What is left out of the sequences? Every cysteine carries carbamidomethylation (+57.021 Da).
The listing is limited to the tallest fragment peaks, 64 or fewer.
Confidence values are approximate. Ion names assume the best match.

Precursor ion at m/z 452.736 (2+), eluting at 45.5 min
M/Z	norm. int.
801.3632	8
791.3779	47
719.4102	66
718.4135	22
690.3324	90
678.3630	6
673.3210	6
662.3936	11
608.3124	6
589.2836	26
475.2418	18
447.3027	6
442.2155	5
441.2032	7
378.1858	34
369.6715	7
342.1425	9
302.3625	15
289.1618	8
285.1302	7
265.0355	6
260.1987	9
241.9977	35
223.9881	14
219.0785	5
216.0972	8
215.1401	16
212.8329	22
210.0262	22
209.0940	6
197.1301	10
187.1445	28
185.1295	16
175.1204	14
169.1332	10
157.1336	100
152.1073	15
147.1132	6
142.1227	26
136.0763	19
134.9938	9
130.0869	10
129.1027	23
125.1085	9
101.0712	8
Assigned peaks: 175.12 is y1+ | 289.16 is y2+ | 475.24 is y3+ | 589.28 is y4+ | 690.33 is y5+ | 791.38 is y6+ | 215.14 is b2+ | 197.13 is b2-H2O+ | 187.14 is a2+
ID: LTTNWNR
Chance of being right: 0.99
Modifications: none
Calculated monoisotopic mass: 903.4563 Da
Share of listed intensity explained: 30%
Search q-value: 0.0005
Species: Saccharomyces cerevisiae
Measured neutral mass: 903.457 Da

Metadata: Species of origin: Saccharomyces cerevisiae. Mitochondria (1 mg) isolated by differential centrifugation, solubilised in 1% digitonin, separated by blue native gradient PAGE, cryo-sliced (300 µm); slices digested and analysed by LC-MS/MS on an Orbitrap Exploris 480. Experimental condition: material: isolated mitochondria; extract: digitonin-solubilised protein complexes, blue native gel slice; fraction: gel slice 113. Digestion: trypsin. Data acquired on Orbitrap Exploris 480.